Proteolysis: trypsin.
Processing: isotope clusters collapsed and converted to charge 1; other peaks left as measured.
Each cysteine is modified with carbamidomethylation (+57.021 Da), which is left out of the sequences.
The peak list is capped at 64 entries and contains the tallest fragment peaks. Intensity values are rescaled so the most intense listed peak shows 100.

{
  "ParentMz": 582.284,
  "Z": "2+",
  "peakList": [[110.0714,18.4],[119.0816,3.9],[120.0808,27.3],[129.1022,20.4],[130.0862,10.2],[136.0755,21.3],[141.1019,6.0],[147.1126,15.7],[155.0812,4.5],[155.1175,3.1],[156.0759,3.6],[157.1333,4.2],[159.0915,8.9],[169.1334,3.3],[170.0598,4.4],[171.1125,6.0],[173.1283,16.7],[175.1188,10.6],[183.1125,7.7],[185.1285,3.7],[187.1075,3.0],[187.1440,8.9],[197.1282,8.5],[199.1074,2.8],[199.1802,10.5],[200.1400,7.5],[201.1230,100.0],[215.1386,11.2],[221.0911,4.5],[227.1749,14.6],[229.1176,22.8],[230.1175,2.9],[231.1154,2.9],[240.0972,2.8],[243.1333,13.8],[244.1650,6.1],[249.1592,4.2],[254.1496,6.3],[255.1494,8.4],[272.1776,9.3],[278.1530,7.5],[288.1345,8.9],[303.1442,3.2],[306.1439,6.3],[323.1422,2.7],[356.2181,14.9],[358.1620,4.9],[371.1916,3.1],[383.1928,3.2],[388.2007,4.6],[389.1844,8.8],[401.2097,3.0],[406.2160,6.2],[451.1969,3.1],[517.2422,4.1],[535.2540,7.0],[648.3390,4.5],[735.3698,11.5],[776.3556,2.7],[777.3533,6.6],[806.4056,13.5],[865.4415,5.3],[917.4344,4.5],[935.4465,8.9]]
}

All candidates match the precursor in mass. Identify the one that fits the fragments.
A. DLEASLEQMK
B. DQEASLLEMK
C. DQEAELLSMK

The answer is DLEASLEQMK, option A.

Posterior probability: 99%
Peak annotations: 129.1022 [y1-H2O], 130.0862 [y1-NH3], 147.1126 [y1], 201.1230 [a2], 229.1176 [b2], 278.1530 [y2], 358.1620 [b3], 371.1916 [internal-LEQ], 388.2007 [y3-H2O], 389.1844 [y3-NH3], 406.2160 [y3], 517.2422 [y4-H2O], 535.2540 [y4], 648.3390 [y5], 735.3698 [y6], 806.4056 [y7], 917.4344 [y8-H2O], 935.4465 [y8]